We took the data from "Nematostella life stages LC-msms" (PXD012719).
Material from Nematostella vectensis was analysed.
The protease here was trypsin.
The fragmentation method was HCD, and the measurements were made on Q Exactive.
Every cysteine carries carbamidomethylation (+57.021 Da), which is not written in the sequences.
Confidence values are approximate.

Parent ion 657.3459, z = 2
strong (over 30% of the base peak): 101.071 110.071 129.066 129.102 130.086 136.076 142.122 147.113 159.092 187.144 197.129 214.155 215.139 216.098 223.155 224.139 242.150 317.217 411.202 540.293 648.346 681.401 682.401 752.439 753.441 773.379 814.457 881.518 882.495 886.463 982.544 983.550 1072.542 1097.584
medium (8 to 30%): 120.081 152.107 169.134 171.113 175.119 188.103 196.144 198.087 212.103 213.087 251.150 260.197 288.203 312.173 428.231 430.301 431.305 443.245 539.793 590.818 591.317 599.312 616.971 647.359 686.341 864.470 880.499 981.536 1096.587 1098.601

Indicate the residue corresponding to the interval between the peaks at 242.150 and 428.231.
The gap amounts to 186.081; the matching residue is tryptophan (W) at residue mass 186.079.

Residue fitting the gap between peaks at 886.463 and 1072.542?
Here the gap is 186.079, a match for tryptophan (W) with its residue mass of 186.079.

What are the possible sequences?
QIWLSSPNSGPK, high

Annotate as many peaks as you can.
101.071 a1
129.102 y1-H2O
130.086 y1-NH3
147.113 y1
159.092 W immonium
214.155 a2
224.139 b2-H2O
242.150 b2
411.202 b3-NH3
428.231 b3
599.312 y6
648.346 precursor-H2O^2
686.341 y7
773.379 y8
886.463 y9
1072.542 y10

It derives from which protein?
ferroxidase (NEMVEDRAFT_v1g120351, A7SJC1), residues 81 to 92.